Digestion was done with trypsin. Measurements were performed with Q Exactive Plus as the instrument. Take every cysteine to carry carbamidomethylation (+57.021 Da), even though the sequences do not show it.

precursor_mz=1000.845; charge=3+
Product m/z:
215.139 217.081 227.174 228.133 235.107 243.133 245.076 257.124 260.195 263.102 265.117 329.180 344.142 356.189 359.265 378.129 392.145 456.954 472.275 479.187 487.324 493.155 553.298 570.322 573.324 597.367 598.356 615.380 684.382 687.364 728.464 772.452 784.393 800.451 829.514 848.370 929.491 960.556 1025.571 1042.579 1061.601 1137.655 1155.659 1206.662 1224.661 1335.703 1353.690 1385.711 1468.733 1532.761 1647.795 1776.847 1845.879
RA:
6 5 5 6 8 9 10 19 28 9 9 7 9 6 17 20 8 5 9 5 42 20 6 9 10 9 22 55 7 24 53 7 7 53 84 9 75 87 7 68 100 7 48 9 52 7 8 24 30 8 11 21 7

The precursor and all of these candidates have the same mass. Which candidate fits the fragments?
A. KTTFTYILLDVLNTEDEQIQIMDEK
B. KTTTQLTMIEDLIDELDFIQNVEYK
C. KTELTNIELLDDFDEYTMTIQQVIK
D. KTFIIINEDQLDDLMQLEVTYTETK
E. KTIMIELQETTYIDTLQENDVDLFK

Option: C; peptide: KTELTNIELLDDFDEYTMTIQQVIK. Ion types: b and y; matched: 0 for A, 0 for B, 20 for C, 0 for D and 0 for E.

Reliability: almost certain
Ion assignments:
1061.601 y9
960.556 y8
829.514 y7
929.491 b8
1042.579 b9
615.380 y5
728.464 y6
800.451 b7
1224.661 y10
1155.659 b10
487.324 y4
1468.733 y12
260.195 y2
1385.711 b12
687.364 b6
598.356 y5-NH3
1776.847 b15
378.129 int DDF
493.155 int DDFD
257.124 int QQ
359.265 y3
1647.795 b14
573.324 b5
245.076 int DE
265.117 int YT
243.133 int EL
263.102 int DF
344.142 int LDD
472.275 b4
1206.662 y10-H2O
235.107 int DF-CO
392.145 int FDE
1335.703 y11-H2O
1137.655 b10-H2O
772.452 a7
329.180 int LTN
215.139 int LT
356.189 int QQV
228.133 int NI
217.081 int DE-CO
227.174 int LL